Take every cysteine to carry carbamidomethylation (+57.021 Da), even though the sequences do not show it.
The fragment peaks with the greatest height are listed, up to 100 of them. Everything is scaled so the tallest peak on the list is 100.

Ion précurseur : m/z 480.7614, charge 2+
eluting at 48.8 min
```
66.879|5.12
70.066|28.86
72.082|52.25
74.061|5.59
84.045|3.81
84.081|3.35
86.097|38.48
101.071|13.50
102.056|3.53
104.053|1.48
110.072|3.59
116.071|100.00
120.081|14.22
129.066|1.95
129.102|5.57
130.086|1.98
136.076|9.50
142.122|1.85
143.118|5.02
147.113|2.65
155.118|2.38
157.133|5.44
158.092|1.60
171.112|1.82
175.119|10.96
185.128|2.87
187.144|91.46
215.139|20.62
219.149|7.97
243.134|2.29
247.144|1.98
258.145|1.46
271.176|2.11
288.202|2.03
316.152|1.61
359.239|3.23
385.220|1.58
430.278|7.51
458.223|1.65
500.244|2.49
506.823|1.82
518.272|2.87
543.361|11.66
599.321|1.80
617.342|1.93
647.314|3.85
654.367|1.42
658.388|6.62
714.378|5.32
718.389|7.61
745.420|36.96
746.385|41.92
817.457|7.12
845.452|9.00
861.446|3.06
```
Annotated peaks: y1 = 116.07, y2 = 215.14, y6 = 714.38, y7 = 861.45, b2 = 247.14, b4 = 518.27, b5 = 617.34, b6 = 746.39, b7 = 845.45, a2 = 219.15, a6 = 718.39, a7 = 817.46, int RVE = 385.22, int DRVE = 500.24, Imm-P = 70.07, Imm-V = 72.08, Imm-E-H2O = 84.05, Imm-E = 102.06, Imm-F = 120.08
What it could be: {"VFDRVEVP": "firm"}
Formula: C44H69N11O13; Calculated mass: 959.5076 Da; Mass error: +0.6 ppm; Intensity explained: 51%; Cleavages seen: 6 of 7; Protein: ATPase, AAA family (MXAN_5666, Q1D0L9); Position in protein: 322-329; Organism: Myxococcus xanthus; Precursor neutral mass: 959.508 Da; Order taken from the database: D3-R4
Probably co-isolated: TLSDLAAIR [z=2] - y1 = 175.12, y2 = 288.20, y3 = 359.24, y4 = 430.28, y5 = 543.36, y6 = 658.39, y7 = 745.42

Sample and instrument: Sample: Myxococcus xanthus DK 1622. Sample conditions: strain: DK1622 derivative. The sample was digested using trypsin. Note that the instrument was Q Exactive.